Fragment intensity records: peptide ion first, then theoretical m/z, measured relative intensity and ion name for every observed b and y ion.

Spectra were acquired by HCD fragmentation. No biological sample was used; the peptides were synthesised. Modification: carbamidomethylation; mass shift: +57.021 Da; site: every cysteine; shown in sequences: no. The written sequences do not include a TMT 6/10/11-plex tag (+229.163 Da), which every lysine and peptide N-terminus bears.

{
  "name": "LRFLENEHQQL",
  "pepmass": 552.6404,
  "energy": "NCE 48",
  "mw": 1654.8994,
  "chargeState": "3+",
  "mz_values": [501.80, 444.78, 566.32, 1002.59, 132.10, 250.18, 343.25, 888.55, 1131.64, 499.36, 323.72, 380.26, 634.85, 260.16, 646.42, 759.51],
  "intensity_values": [1000, 740, 690, 280, 250, 250, 220, 180, 160, 110, 100, 90, 60, 30, 30, 30],
  "label": ["b6++", "b5++", "b7++", "b6", "y1", "b2++", "b1", "b5", "b7", "b2", "b3++", "b4++", "b8++", "y2", "b3", "b4"]
}

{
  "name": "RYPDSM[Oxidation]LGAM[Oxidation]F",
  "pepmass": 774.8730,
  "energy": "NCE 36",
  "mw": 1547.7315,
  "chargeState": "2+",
  "mz_values": [761.41, 583.30, 618.82, 313.12, 386.27, 498.24, 166.09, 424.73, 848.45, 554.79, 549.33, 995.48, 1165.59, 1236.62, 384.16, 554.26, 646.39, 692.33, 441.18, 1108.57],
  "intensity_values": [1000, 975, 650, 525, 500, 400, 350, 350, 225, 200, 175, 100, 100, 100, 50, 50, 50, 50, 25, 25],
  "label": ["b4", "b8++", "b9++", "y2", "b1", "b6++", "y1", "b5++", "b5", "b7++", "b2", "b6", "b8", "b9", "y3", "y5", "b3", "b10++", "y4", "b7"]
}

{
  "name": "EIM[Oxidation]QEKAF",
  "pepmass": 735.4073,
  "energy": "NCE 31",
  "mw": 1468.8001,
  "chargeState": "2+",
  "mz_values": [359.21, 652.87, 472.30, 594.38, 617.35, 851.48, 723.42, 1111.60, 876.43, 998.52, 619.33, 747.39, 1233.69],
  "intensity_values": [1000, 900, 730, 640, 580, 490, 400, 310, 290, 280, 210, 150, 90],
  "label": ["b1", "b7++", "b2", "y3", "b6++", "y5", "y4", "y7", "b5", "y6", "b3", "b4", "b6"]
}

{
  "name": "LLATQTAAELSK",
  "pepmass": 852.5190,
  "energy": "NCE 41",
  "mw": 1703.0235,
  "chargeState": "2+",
  "mz_values": [343.25, 456.34, 527.38, 463.31, 376.28, 576.39, 628.42, 756.48, 776.47, 857.53, 705.43, 847.51, 948.56, 928.57, 999.60, 1128.65, 1177.66, 1248.70, 1076.61, 1361.78, 1241.73],
  "intensity_values": [1000, 710, 510, 360, 300, 280, 230, 190, 170, 160, 150, 150, 130, 120, 120, 110, 60, 60, 50, 40, 20],
  "label": ["b1", "b2", "b3", "y2", "y1", "y3", "b4", "b5", "y5", "b6", "y4", "y6", "y7", "b7", "b8", "b9", "y9", "y10", "y8", "y11", "b10"]
}

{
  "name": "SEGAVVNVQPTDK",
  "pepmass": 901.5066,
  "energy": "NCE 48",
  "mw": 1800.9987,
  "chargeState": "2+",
  "mz_values": [574.30, 503.27, 673.37, 376.28, 446.24, 317.20, 689.40, 886.48, 772.44, 491.30, 592.35, 985.55],
  "intensity_values": [1000, 560, 490, 470, 330, 270, 180, 180, 170, 70, 50, 20],
  "label": ["b4", "b3", "b5", "y1", "b2", "b1", "y4", "b7", "b6", "y2", "y3", "b8"]
}

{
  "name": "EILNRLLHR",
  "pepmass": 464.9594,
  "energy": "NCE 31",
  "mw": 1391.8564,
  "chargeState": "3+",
  "mz_values": [609.88, 175.12, 541.35, 472.30, 517.83, 428.27, 538.35, 425.26, 585.38, 312.18, 359.21, 484.81, 699.42, 1081.69, 347.73, 461.29, 269.68],
  "intensity_values": [1000, 818, 227, 197, 197, 182, 167, 136, 121, 91, 91, 61, 45, 45, 30, 30, 15],
  "label": ["b8++", "y1", "b7++", "b2", "y8++", "b5++", "y4", "y3", "b3", "y2", "b1", "b6++", "b4", "b7", "y5++", "y7++", "y4++"]
}

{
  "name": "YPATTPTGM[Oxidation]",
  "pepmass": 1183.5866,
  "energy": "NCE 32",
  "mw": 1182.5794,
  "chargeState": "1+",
  "mz_values": [393.23, 763.42, 662.37, 421.18, 561.32, 791.36, 490.29, 961.52, 522.22, 1018.54, 223.07, 324.12, 166.05],
  "intensity_values": [1000, 930, 610, 410, 330, 280, 110, 100, 80, 80, 40, 30, 10],
  "label": ["b1", "b5", "b4", "y4", "b3", "y8", "b2", "b7", "y5", "b8", "y2", "y3", "y1"]
}

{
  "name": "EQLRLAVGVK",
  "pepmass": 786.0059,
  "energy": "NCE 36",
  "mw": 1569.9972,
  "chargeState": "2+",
  "mz_values": [376.28, 606.90, 532.37, 1195.74, 815.56, 756.46, 702.47, 359.21, 487.27, 631.43, 1039.65, 600.36, 598.37, 1096.67, 475.34, 1212.80, 940.58, 548.84, 542.87, 971.66, 869.54, 486.33, 1084.74, 520.33, 470.79],
  "intensity_values": [1000, 860, 600, 450, 420, 350, 320, 270, 260, 260, 180, 170, 160, 150, 130, 130, 120, 90, 80, 80, 70, 60, 50, 40, 20],
  "label": ["y1", "y9++", "y3", "b9", "y6", "b4", "y5", "b1", "b2", "y4", "b7", "b3", "b9++", "b8", "y2", "y9", "b6", "b8++", "y8++", "y7", "b5", "y7++", "y8", "b7++", "b6++"]
}

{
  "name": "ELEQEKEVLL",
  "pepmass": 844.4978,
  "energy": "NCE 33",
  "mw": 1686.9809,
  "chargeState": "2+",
  "mz_values": [722.41, 778.95, 672.87, 359.21, 608.35, 601.34, 472.30, 858.44, 1329.78, 830.55, 729.40, 959.60, 1087.66, 1216.70, 608.85],
  "intensity_values": [1000, 980, 660, 180, 130, 110, 80, 80, 70, 60, 50, 50, 50, 50, 30],
  "label": ["b8++", "b9++", "b7++", "b1", "b6++", "b3", "b2", "b5", "y9", "y5", "b4", "y6", "y7", "y8", "y8++"]
}

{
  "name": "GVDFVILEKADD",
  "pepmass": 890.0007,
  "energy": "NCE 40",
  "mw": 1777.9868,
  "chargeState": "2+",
  "mz_values": [501.29, 747.42, 648.36, 860.51, 287.19, 677.37, 386.26, 919.49, 973.59, 806.41, 1102.63, 823.48, 1032.58, 730.45, 1278.71, 1131.65, 765.97, 1393.74],
  "intensity_values": [1000, 530, 460, 310, 260, 160, 150, 130, 130, 90, 90, 80, 80, 50, 50, 30, 20, 20],
  "label": ["b3", "b5", "b4", "b6", "b1", "y4", "b2", "y6", "b7", "y5", "b8", "b11++", "y7", "b9++", "y9", "y8", "b10++", "y10"]
}

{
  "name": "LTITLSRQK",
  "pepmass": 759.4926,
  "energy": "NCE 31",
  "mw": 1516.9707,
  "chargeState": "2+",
  "mz_values": [1175.73, 343.25, 961.60, 444.30, 376.28, 1074.68, 557.39, 504.33, 747.47, 658.43, 860.55, 1014.65, 507.83, 571.86, 771.52, 1142.71, 588.37, 660.44, 858.55, 537.85, 481.30],
  "intensity_values": [1000, 840, 480, 400, 320, 320, 310, 270, 230, 200, 200, 190, 130, 130, 130, 130, 110, 70, 70, 50, 30],
  "label": ["y8", "b1", "y6", "b2", "y1", "y7", "b3", "y2", "y4", "b4", "y5", "b7", "b7++", "b8++", "b5", "b8", "y8++", "y3", "b6", "y7++", "y6++"]
}